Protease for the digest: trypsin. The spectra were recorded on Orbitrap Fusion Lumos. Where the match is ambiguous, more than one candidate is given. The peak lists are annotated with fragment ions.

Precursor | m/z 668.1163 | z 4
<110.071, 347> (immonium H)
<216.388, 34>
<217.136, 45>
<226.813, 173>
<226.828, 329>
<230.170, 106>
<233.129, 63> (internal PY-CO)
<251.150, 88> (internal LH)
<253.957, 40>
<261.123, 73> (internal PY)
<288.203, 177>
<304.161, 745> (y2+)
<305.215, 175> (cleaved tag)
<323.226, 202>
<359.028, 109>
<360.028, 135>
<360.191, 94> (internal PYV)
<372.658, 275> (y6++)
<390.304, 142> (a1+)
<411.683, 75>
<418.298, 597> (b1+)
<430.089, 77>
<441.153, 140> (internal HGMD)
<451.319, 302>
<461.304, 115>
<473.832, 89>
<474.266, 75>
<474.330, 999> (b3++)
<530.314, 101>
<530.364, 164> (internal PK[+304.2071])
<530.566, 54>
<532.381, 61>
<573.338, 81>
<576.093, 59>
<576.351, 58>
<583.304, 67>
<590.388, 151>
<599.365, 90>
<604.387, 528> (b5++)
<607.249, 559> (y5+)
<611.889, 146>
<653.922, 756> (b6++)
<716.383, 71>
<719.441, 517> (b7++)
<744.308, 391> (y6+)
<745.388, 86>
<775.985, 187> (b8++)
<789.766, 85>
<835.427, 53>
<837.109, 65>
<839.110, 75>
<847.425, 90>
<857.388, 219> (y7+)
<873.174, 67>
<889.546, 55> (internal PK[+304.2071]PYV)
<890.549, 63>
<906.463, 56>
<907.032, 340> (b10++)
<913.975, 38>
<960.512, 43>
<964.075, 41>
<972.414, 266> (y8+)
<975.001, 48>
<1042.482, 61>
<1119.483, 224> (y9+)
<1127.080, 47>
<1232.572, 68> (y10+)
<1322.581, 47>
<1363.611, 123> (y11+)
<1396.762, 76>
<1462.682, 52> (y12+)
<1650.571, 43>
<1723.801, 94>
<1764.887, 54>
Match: [+304.2071]-LPK[+304.2071]PYVMLFDLHGMDER
Match probability: 0.99
Order taken from the database: P2-K3, P4-Y5, G13-D15, E16-R17